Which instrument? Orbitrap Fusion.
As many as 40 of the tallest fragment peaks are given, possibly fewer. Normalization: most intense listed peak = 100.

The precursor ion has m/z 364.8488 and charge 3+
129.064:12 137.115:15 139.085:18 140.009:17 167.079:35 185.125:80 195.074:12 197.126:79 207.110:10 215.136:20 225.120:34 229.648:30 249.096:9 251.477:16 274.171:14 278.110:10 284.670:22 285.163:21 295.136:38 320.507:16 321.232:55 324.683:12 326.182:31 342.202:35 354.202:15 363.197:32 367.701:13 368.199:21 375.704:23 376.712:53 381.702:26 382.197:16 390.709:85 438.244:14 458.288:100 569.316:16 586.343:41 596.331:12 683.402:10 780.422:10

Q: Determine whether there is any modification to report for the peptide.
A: Yes, the following: phosphorylation on S3, a heavy SILAC label on K7 and a heavy SILAC label on R8.

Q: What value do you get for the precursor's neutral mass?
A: With 1.00728 as the proton mass, (m/z − 1.00728) × 3 = 1091.525 Da.

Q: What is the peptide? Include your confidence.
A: ELS(ph)PQHK(+8)R(+10)
How sure: high
Not ruled out: none

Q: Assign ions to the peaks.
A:
  185.125 y1
  215.136 a2
  225.120 b2-H2O
  229.648 y3^2
  274.171 int. HK(+8)
  285.163 y4-NH3^2
  321.232 y2
  342.202 y5^2
  376.712 y6-H3PO4^2
  458.288 y3
  569.316 y4-NH3
  586.343 y4
  683.402 y5

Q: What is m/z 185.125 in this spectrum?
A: The peak at m/z 185.125 belongs to y1, i.e. the last residue (R), charge 1+.

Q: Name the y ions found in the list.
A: y1, y2, y3, y4 and y5.

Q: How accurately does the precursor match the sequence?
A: Against the calculated m/z of 364.8487, the error is +0.2 ppm.